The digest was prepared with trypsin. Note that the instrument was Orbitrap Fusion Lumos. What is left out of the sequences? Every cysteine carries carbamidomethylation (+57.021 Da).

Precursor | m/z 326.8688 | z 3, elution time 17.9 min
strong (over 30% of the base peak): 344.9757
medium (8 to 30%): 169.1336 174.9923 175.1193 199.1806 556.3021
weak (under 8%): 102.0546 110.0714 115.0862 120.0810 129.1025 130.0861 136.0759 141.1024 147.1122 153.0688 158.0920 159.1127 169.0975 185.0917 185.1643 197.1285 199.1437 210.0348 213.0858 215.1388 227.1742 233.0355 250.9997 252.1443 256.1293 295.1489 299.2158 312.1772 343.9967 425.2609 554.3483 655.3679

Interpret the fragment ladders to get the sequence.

The uncharged mass of the precursor at m/z 326.8688 (3+) is 977.585 Da.

y series | from C-terminus | start H2O + H+ (19.018):
y1 175.1193: +156.1015 = R
y2 312.1772: +137.0579 = H
y3 425.2609: +113.0837 = L/I
y4 556.3021: +131.0412 = M
y5 655.3679: +99.0658 = V
The last y ion falls 323.22 short of MH+, which corresponds to a gap, not read here

Partial sequence: <gap 323.22>VMLHR. Mass does not tell L from I, so L stands for either.

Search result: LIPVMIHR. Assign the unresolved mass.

LIP accounts for the 323.22 gap (calc. 323.221).
Total: 977.584 Da calculated, 977.585 Da from the precursor.

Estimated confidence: 0.99
Annotation: {"175.1193": "y1", "312.1772": "y2", "425.2609": "y3", "556.3021": "y4", "655.3679": "y5", "227.1742": "b2", "158.0920": "y1-NH3", "295.1489": "y2-NH3", "199.1806": "a2", "110.0714": "immonium H"}